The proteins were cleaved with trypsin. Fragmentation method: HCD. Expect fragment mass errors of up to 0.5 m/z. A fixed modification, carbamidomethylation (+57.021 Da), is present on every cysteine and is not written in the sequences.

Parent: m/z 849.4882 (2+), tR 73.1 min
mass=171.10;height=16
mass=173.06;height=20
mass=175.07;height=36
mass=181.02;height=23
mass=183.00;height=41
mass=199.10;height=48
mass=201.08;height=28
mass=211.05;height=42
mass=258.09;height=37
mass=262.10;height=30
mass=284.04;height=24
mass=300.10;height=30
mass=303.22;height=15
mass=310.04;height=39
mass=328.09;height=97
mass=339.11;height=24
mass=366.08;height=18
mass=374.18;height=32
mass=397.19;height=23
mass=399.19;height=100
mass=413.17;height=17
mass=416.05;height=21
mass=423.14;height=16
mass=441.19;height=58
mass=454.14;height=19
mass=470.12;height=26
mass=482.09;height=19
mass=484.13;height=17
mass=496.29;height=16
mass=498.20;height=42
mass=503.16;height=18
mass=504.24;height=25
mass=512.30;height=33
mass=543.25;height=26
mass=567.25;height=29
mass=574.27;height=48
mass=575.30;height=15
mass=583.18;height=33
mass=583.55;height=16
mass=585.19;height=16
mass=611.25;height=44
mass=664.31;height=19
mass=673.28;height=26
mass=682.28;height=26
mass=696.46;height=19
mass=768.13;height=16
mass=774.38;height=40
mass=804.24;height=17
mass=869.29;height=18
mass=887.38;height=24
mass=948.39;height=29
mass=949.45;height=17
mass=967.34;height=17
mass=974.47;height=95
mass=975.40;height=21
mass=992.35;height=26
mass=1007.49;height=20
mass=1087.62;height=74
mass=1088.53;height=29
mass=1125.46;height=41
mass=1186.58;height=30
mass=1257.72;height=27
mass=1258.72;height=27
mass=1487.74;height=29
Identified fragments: 183.00 is a2, 211.05 is b2, 258.09 is y2-17, 284.04 is a3, 374.18 is y3, 413.17 is a4, 423.14 is b4-18, 441.19 is b4, 484.13 is a5, 503.16 is y4, 512.30 is b5, 574.27 is y5, 575.30 is y5 13C, 611.25 is b6, 673.28 is y6, 696.46 is a7, 774.38 is y7, 887.38 is y8, 974.47 is y9, 975.40 is y9 13C, 1007.49 is b10-18, 1087.62 is y10, 1088.53 is y10 13C, 1186.58 is y11, 1257.72 is y12, 1258.72 is y12 13C, 1487.74 is y14
Rank 1: LPTEAVLSLTVAEVQK
Probability correct: 0.99
Monoisotopic mass: 1696.9611 Da | Precursor error: +0.4 ppm | Bond coverage: 11 of 15 | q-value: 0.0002 | Precursor neutral mass: 1696.962 Da | Order not fixed by the main ion series: L1-P2, T3-E4, V14-K16